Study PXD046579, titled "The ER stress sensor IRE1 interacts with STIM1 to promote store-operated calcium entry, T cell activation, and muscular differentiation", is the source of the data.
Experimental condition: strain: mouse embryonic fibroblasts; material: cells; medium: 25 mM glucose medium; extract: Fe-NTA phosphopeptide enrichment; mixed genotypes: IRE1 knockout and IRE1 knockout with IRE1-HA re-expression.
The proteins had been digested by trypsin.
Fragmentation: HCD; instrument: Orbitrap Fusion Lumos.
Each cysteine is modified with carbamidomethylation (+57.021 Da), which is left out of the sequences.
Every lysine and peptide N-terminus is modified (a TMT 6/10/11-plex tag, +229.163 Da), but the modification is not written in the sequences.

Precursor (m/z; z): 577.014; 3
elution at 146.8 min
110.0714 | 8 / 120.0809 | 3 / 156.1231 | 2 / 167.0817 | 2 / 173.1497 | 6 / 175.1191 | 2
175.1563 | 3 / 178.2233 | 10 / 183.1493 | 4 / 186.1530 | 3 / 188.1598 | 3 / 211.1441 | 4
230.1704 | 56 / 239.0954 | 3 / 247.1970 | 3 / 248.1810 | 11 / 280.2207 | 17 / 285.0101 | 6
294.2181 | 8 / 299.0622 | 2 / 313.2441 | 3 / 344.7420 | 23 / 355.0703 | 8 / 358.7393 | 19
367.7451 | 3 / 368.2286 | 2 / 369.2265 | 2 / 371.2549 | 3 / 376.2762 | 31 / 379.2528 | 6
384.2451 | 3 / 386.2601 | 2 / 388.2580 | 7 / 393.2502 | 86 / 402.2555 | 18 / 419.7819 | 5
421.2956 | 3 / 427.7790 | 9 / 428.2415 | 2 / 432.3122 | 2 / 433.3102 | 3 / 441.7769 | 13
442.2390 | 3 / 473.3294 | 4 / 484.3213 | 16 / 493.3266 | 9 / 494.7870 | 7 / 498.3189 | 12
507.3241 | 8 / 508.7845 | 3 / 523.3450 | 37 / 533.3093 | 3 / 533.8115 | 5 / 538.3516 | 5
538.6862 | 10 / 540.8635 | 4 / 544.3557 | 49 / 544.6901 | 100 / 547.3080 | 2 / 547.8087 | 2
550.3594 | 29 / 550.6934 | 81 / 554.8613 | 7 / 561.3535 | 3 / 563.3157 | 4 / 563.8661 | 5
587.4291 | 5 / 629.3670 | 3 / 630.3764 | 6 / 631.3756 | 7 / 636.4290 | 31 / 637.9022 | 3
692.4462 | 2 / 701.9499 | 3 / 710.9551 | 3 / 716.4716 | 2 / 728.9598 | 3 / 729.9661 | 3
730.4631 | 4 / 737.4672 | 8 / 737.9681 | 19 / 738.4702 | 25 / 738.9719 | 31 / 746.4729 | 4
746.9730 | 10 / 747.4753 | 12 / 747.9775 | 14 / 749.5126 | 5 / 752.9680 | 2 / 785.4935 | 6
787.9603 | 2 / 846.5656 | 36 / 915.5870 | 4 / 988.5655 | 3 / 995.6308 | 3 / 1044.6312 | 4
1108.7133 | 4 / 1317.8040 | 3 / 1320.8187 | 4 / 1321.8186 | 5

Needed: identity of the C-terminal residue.
It is lysine (K).

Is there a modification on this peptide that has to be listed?
Yep: phosphorylation on S3.

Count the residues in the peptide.
The peptide has 8 residues.

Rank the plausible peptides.
KES(+79.97)PLLFK (near certain)

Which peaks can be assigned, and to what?
- imm F, 120.0809
- cleaved tag, 230.1704
- b1 2+, 294.2181
- b2 2+, 358.7393
- y1, 376.2762
- b3-H3PO4 2+, 393.2502
- b4-H3PO4 2+, 441.7769
- b3 2+, 442.2390
- b5-H3PO4 2+, 498.3189
- y2, 523.3450
- precursor-H3PO4 3+, 544.3557
- b5 2+, 547.3080
- b5 2+ iso1, 547.8087
- b6-H3PO4 2+, 554.8613
- b1, 587.4291
- y3, 636.4290
- b2, 716.4716
- y4, 749.5126
- b3-H3PO4, 785.4935
- y5, 846.5656
- y6-H3PO4, 915.5870
- b5-H3PO4, 995.6308
- y7-H3PO4, 1044.6312
- b6-H3PO4, 1108.7133

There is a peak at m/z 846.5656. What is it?
The peak at m/z 846.5656 comes from y5, that is, the last 5 residues (PLLFK), charge 1+.